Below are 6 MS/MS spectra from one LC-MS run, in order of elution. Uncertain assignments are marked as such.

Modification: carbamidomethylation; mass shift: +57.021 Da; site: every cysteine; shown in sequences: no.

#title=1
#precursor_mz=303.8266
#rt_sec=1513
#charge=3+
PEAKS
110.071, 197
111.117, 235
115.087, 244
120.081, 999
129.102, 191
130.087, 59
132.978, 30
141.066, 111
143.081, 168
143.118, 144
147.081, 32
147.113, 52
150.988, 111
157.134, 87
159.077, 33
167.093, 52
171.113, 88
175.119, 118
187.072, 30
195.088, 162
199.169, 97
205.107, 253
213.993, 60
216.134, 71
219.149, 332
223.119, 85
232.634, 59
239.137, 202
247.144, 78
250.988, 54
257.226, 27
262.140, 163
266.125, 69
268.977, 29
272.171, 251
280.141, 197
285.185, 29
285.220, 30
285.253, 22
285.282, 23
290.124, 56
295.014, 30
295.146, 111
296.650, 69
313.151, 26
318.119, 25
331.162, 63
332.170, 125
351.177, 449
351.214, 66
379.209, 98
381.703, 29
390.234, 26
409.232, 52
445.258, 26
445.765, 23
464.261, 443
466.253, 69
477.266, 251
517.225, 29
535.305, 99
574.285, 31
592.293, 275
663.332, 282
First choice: FVADSKDK
Confidence in the match: 99%
Lower-ranked matches: nothing close
Backbone bonds with an ion: 7 of 7
Source protein: Platelet-activating factor acetylhydrolase IB subunit alpha1 (PAFAH1B3, Q15102)
Position in protein: 30-37
Precursor neutral mass: 908.458 Da
Assignments: 147.113 [y1], 262.140 [y2], 390.234 [y3], 477.266 [y4], 239.137 [y4^2], 592.293 [y5], 296.650 [y5^2], 663.332 [y6], 332.170 [y6^2], 381.703 [y7^2], 247.144 [b2], 129.102 [y1-H2O], 130.087 [y1-NH3], 574.285 [y5-H2O], 219.149 [a2], 313.151 [int(DSK-H2O)], 331.162 [int(DSK)], 120.081 [F immonium]

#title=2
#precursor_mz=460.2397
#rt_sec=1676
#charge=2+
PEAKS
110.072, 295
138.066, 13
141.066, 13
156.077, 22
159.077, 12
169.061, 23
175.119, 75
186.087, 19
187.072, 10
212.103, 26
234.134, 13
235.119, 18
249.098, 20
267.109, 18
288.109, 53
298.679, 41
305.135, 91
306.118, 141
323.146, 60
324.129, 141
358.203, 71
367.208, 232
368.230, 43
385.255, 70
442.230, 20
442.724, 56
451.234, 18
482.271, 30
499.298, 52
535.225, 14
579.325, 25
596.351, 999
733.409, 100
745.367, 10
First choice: GQ[Deamidated]HPNPLR
Confidence in the match: 99%
Lower-ranked matches: nothing close
Backbone bonds with an ion: 5 of 7
Source protein: Platelet-activating factor acetylhydrolase IB subunit alpha1 (PAFAH1B3, Q15102)
Position in protein: 142-149
Precursor neutral mass: 918.465 Da
Assignments: 175.119 [y1], 385.255 [y3], 499.298 [y4], 596.351 [y5], 298.679 [y5^2], 733.409 [y6], 367.208 [y6^2], 187.072 [b2], 324.129 [b3], 535.225 [b5], 745.367 [b7], 368.230 [y3-NH3], 482.271 [y4-NH3], 579.325 [y5-NH3], 169.061 [b2-H2O], 306.118 [b3-H2O], 159.077 [a2], 451.234 [p-H2O^2], 212.103 [int(PN)], 235.119 [int(HP)], 267.109 [int(Q[Deamidated]H)], 110.072 [H immonium]

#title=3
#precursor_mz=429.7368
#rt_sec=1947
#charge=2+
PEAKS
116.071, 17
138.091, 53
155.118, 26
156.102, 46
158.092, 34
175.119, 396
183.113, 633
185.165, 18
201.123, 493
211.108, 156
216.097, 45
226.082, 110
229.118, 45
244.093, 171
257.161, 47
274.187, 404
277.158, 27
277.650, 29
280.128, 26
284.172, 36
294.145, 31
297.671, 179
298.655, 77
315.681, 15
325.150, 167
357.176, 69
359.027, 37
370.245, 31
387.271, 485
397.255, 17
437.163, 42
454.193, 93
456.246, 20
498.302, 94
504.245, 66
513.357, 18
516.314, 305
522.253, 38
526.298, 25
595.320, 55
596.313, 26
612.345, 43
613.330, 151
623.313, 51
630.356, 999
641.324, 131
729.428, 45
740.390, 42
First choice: Q[Deamidated]VNELVR
Confidence in the match: 99%
Lower-ranked matches: nothing close
Backbone bonds with an ion: 6 of 6
Source protein: Platelet-activating factor acetylhydrolase IB subunit alpha1 (PAFAH1B3, Q15102)
Position in protein: 154-160
Precursor neutral mass: 857.459 Da
Assignments: 175.119 [y1], 274.187 [y2], 387.271 [y3], 516.314 [y4], 630.356 [y5], 315.681 [y5^2], 729.428 [y6], 229.118 [b2], 158.092 [y1-NH3], 257.161 [y2-NH3], 370.245 [y3-NH3], 498.302 [y4-H2O], 612.345 [y5-H2O], 613.330 [y5-NH3], 211.108 [b2-H2O], 325.150 [b3-H2O], 454.193 [b4-H2O], 201.123 [a2], 216.097 [int(NE-CO)], 226.082 [int(NE-H2O)], 244.093 [int(NE)], 357.176 [int(NEL)], 456.246 [int(VNEL)]

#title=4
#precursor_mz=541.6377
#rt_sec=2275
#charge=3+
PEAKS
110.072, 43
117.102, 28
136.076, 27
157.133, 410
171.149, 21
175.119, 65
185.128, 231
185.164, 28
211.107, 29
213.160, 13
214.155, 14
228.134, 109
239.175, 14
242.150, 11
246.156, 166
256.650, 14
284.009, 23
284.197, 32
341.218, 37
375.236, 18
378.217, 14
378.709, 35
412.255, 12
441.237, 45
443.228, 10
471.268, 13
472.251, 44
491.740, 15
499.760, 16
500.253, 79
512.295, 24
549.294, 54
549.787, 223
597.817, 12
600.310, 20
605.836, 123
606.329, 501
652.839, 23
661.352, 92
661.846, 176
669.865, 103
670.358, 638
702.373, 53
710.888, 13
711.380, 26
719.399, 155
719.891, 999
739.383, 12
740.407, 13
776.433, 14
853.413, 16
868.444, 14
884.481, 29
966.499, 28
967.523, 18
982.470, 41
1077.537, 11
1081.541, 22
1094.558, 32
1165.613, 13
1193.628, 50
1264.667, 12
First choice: AIVQLVNERQPQ[Deamidated]AR
Confidence in the match: 80%
Lower-ranked matches: AIVQLVNERQ[Deamidated]PQAR (15%)
Positional isomers that this scan does not fully resolve.
Source protein: Platelet-activating factor acetylhydrolase IB subunit alpha1 (PAFAH1B3, Q15102)
Position in protein: 119-132
Precursor neutral mass: 1621.891 Da
Assignments, assuming the first: 175.119 [y1], 246.156 [y2], 472.251 [y4], 600.310 [y5], 378.709 [y6^2], 443.228 [y7^2], 500.253 [y8^2], 549.787 [y9^2], 606.329 [y10^2], 670.358 [y11^2], 719.891 [y12^2], 776.433 [y13^2], 185.128 [b2], 284.197 [b3], 412.255 [b4], 512.295 [b9^2], 739.383 [y6-NH3], 982.470 [y8-NH3], 491.740 [y8-NH3^2], 1081.541 [y9-NH3], 1193.628 [y10-H2O], 597.817 [y10-NH3^2], 661.352 [y11-H2O^2], 661.846 [y11-NH3^2], 710.888 [y12-H2O^2], 711.380 [y12-NH3^2], 157.133 [a2], 185.164 [int(IV-CO)], 213.160 [int(IV)], 214.155 [int(QL-CO)], 228.134 [int(VQ)], 242.150 [int(QL)], 341.218 [int(IVQ)]

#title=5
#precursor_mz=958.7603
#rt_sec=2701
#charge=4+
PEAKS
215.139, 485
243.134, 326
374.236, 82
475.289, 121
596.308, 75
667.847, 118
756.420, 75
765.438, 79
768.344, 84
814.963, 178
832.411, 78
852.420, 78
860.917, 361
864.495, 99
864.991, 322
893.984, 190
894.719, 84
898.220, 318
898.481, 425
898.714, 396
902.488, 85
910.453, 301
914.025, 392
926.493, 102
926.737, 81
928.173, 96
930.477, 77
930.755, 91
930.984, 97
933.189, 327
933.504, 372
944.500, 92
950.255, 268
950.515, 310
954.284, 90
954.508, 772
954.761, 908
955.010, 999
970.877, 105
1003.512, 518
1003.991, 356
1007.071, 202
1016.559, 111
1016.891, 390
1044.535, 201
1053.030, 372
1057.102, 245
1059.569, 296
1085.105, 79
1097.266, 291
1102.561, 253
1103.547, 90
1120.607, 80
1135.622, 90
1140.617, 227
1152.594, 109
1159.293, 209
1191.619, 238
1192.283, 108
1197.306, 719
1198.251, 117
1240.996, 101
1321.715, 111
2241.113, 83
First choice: LENGELEHIRPKIVVVWVGTNNHGHTAEQVTGGIK
Confidence in the match: 99%
Lower-ranked matches: nothing close
Backbone bonds with an ion: 21 of 34
Source protein: Platelet-activating factor acetylhydrolase IB subunit alpha1 (PAFAH1B3, Q15102)
Position in protein: 84-118
Precursor neutral mass: 3831.012 Da
Assignments: 374.236 [y4], 475.289 [y5], 902.488 [y9], 1140.617 [y11], 667.847 [y13^2], 832.411 [y16^2], 860.917 [y17^2], 910.453 [y18^2], 1003.512 [y19^2], 1053.030 [y20^2], 1102.561 [y21^2], 933.189 [y26^3], 970.877 [y27^3], 1016.559 [y28^3], 1059.569 [y29^3], 1097.266 [y30^3], 1159.293 [y32^3], 1197.306 [y33^3], 243.134 [b2], 1191.619 [b10], 596.308 [b10^2], 765.438 [b13^2], 814.963 [b14^2], 864.495 [b15^2], 914.025 [b16^2], 1007.071 [b17^2], 1085.105 [b19^2], 1135.622 [b20^2], 852.420 [y17-NH3^2], 1044.535 [y20-NH3^2], 768.344 [b7-NH3], 756.420 [b13-H2O^2], 215.139 [a2], 954.508 [p-NH3^4], 954.761 [p-NH3^4 13C], 955.010 [p-NH3^4 13C2], 1016.891 [y28^3 13C]

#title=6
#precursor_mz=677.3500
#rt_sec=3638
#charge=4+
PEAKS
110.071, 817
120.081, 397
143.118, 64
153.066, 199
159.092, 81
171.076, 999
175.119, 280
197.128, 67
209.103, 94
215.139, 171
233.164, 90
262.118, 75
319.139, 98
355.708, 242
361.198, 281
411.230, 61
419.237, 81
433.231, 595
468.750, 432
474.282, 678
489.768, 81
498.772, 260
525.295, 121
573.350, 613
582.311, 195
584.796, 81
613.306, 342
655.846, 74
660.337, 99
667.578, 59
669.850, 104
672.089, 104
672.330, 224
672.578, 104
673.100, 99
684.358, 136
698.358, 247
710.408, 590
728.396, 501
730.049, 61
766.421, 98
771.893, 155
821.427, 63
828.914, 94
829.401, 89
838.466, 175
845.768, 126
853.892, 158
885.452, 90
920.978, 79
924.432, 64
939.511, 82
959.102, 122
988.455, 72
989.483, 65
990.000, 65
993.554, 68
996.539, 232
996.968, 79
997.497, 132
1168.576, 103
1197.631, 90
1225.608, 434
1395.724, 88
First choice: [Acetyl]-ELFSPLHALNFGIGGDGTQHVLWR
Confidence in the match: 99%
Lower-ranked matches: nothing close
Backbone bonds with an ion: 17 of 23
Source protein: Platelet-activating factor acetylhydrolase IB subunit alpha1 (PAFAH1B3, Q15102)
Position in protein: 60-83
Precursor neutral mass: 2705.371 Da
Assignments: 175.119 [y1], 361.198 [y2], 474.282 [y3], 573.350 [y4], 710.408 [y5], 355.708 [y5^2], 838.466 [y6], 939.511 [y7], 996.539 [y8], 498.772 [y8^2], 1168.576 [y10], 584.796 [y10^2], 1225.608 [y11], 613.306 [y11^2], 669.850 [y12^2], 698.358 [y13^2], 771.893 [y14^2], 828.914 [y15^2], 885.452 [y16^2], 920.978 [y17^2], 730.049 [y20^3], 489.768 [y8-H2O^2], 209.103 [int(HA)], 262.118 [int(NF)], 319.139 [int(NFG)], 419.237 [int(PLHA)], 110.071 [H immonium], 120.081 [F immonium], 159.092 [W immonium]

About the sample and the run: The sample comes from Homo sapiens. Proteins were digested with trypsin. Fragmentation used: HCD.